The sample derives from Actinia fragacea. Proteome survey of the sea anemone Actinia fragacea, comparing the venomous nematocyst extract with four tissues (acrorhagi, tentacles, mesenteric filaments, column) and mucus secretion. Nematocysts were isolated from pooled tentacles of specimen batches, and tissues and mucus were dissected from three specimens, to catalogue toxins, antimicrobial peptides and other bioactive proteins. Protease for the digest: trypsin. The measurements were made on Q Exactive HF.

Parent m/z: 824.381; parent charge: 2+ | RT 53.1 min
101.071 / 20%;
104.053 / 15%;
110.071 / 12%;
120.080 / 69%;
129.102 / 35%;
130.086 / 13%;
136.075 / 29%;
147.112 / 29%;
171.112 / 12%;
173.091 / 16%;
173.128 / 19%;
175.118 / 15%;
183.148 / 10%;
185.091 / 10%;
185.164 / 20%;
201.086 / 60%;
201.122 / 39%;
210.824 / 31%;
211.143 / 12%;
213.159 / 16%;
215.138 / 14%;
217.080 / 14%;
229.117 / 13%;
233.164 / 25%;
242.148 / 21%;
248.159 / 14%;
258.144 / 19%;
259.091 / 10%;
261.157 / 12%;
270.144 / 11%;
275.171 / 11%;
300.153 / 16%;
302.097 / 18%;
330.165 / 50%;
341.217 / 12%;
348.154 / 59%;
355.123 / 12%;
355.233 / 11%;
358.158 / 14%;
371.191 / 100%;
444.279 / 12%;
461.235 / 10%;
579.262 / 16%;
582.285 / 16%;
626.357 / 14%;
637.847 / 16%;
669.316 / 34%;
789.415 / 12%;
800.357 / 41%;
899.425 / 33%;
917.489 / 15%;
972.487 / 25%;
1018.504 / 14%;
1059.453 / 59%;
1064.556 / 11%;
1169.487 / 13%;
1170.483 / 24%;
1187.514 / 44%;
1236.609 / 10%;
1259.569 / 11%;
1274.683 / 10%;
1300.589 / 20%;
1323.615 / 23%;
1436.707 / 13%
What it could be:
  AEFIQC[+57.0215]VMSGNYTK (confidence 0.99)
Modified residues: carbamidomethylation on C6
Elemental formula: C71H110N18O23S2
Share of listed intensity explained: 49%
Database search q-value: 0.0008
Protein match: Transcription initiation factor TFIID subunit 11-like (LOC116304670, A0A6P8IW07)
Order not fixed by the main ion series: A1-E2, G10-Y12
Fragment annotation: immonium Q (101.07) | immonium M (104.05) | immonium F (120.08) | y1-H2O (129.10) | y1-NH3 (130.09) | immonium Y (136.08) | y1 (147.11) | a2 (173.09) | b2 (201.09) | int FI-CO (233.16) | int IQ (242.15) | y2 (248.16) | int FI (261.16) | b3 (348.15) | b4 (461.24) | y5 (582.29) | y6 (669.32) | y7 (800.36) | y8 (899.43) | y9 (1059.45) | y10-NH3 (1170.48) | y10 (1187.51) | y11 (1300.59)